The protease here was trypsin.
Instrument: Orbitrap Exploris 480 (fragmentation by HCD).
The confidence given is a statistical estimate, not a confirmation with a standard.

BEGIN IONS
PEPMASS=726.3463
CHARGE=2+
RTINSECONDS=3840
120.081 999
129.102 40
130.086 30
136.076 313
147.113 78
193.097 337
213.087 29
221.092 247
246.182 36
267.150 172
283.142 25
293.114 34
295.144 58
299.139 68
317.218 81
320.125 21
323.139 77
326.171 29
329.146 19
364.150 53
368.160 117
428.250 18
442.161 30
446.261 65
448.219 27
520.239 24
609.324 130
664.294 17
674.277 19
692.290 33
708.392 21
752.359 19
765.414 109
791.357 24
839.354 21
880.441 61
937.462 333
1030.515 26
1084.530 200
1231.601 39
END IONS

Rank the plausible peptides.
  GYFFGDGVYEAVK [99%]

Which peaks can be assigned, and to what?
120.081	imm(F)
193.097	a2
937.462	y9
136.076	imm(Y)
221.092	b2
1084.530	y10
267.150	int(FF-CO)
609.324	y5
368.160	b3
765.414	y7
317.218	y3
147.113	y1
446.261	y4
880.441	y8
295.144	int(FF)
364.150	int(YEA)
129.102	y1-H2O
1231.601	y11
246.182	y2
293.114	int(YE)
130.086	y1-NH3
708.392	y6
320.125	int(FGD)
329.146	int(GDGV)
428.250	y4-H2O

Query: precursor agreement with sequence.
Calculated m/z 726.3457 implies an error of +0.8 ppm.